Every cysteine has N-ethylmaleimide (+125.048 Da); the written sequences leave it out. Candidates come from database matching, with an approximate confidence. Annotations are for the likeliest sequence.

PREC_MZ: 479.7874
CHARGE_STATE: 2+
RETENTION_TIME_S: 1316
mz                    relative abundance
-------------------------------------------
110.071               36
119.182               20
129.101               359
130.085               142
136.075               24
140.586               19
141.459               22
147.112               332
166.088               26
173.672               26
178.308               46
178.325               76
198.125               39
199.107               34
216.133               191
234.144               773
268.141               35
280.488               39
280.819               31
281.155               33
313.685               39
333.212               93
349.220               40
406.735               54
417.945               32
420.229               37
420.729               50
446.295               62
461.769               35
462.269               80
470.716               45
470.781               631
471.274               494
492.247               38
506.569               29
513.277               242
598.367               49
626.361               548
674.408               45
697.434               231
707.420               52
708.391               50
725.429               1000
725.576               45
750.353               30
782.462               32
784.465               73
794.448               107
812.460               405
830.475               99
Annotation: 725.43 -> b(6), 234.14 -> y(2), 470.78 -> parent-H2O^2+, 626.36 -> b(5), 471.27 -> parent-NH3^2+, 812.46 -> b(7), 129.10 -> y(1)-H2O, 147.11 -> y(1), 513.28 -> b(4), 697.43 -> a(6), 216.13 -> y(2)-H2O, 130.09 -> y(1)-NH3, 794.45 -> b(7)-H2O, 333.21 -> y(3), 784.47 -> a(7), 446.30 -> y(4), 406.74 -> b(7)^2+, 707.42 -> b(6)-H2O, 598.37 -> a(5), 674.41 -> y(6), 313.69 -> b(5)^2+, 268.14 -> b(2)-NH3
Peptide call: QRVELVSK - secure
Modified residues: none
Monoisotopic mass: 957.5607 Da
Intensity explained: 84%
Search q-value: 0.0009
Measured neutral mass: 957.560 Da
Residues the ladder does not order: Q1-R2, V3-E4

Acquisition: The study covers Yarrowia lipolytica and Rhodotorula toruloides. Recorded for this sample: strain: IFO0880; material: cells; method: label-free data-dependent acquisition, Orbitrap Fusion Lumos. Protein cleavage by trypsin. Fragmented by HCD.